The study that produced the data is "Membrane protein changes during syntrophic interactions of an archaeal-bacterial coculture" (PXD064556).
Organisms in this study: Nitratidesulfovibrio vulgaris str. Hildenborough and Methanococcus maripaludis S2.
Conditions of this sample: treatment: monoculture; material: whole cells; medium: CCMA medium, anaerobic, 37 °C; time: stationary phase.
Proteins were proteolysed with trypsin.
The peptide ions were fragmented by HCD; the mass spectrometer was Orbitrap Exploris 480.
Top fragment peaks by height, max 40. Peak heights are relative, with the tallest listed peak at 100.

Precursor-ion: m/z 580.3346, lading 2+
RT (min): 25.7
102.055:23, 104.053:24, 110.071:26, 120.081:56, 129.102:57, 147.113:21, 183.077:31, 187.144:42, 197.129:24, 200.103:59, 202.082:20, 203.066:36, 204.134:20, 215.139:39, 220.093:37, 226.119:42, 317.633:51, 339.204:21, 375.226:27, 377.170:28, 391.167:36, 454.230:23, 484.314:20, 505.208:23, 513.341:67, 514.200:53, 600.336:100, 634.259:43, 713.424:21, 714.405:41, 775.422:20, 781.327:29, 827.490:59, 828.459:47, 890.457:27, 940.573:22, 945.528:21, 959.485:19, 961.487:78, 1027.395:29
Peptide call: LTEIKEIINS (0.90)
PTMs: none
Elemental formula: C51H90N12O18
Precursor error: +4.3 ppm
Cleavages seen: 4 of 9
Organism: Methanococcus maripaludis
Order taken from the database: L1-T2, E3-E6, N9-S10
What each peak is:
mz,ion
102.055,imm(E)
187.144,a2
197.129,b2-H2O
202.082,y2-H2O
203.066,y2-NH3
215.139,b2
220.093,y2
484.314,int(IKEI)
714.405,b6
827.490,b7
940.573,b8
945.528,y8
Likely co-fragmented peptide: HTHEEFMDLPQIDK (3+), giving y1 147.113, y3 375.226, y5 600.336, b5 634.259, y6 713.424, b6 781.327, y8 959.485, b8 1027.395